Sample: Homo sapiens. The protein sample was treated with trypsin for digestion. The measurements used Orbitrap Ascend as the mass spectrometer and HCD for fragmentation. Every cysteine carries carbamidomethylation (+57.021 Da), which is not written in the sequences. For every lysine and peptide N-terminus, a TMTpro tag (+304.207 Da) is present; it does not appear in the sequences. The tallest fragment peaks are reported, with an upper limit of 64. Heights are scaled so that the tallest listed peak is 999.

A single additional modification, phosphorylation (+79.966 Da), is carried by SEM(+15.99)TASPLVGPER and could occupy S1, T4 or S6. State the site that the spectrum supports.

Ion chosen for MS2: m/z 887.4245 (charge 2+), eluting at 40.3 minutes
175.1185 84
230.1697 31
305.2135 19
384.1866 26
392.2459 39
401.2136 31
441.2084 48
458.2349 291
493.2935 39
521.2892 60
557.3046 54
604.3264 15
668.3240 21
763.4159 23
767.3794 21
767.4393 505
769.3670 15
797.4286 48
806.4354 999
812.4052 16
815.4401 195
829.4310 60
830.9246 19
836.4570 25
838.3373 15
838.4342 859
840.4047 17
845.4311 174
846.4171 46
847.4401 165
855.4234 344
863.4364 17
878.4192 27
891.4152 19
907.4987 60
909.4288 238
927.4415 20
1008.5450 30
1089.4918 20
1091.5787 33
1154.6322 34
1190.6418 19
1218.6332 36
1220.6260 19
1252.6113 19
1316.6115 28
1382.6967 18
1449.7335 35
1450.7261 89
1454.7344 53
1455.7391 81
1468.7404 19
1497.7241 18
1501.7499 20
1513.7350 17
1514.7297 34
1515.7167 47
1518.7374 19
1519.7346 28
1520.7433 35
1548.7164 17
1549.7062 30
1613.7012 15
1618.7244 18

Localization to S6 is in line with b4 at 769.3670 and b5 at 840.4047; localization to T4 is not. ion(s): b1 at 392.2459, b2 at 521.2892 and b3 at 668.3240 | fits: S6 | does not fit: S1. Site: S6. Peptide: SEM(+15.99)TAS(+79.97)PLVGPER.

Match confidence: high
Ions assigned: y1 (175.1185), y3 (401.2136), y4 (458.2349), y5 (557.3046), y7 (767.4393), b1 (392.2459), b2 (521.2892), b3 (668.3240), b4 (769.3670), b5 (840.4047), b9 (1316.6115), y3-NH3 (384.1866), y4-NH3 (441.2084), y8-H3PO4 (836.4570), y9-H3PO4 (907.4987), y10-H3PO4 (1008.5450), y10-NH3 (1089.4918), b3-CH4SO (604.3264), b6-H3PO4 (909.4288), b9-H3PO4 (1218.6332), b9-CH4SO (1252.6113), b12-H3PO4 (1501.7499), a2 (493.2935), p-H3PO4²⁺ (838.4342), p-CH4SO²⁺ (855.4234), p-H2O²⁺ (878.4192), whole tag (305.2135)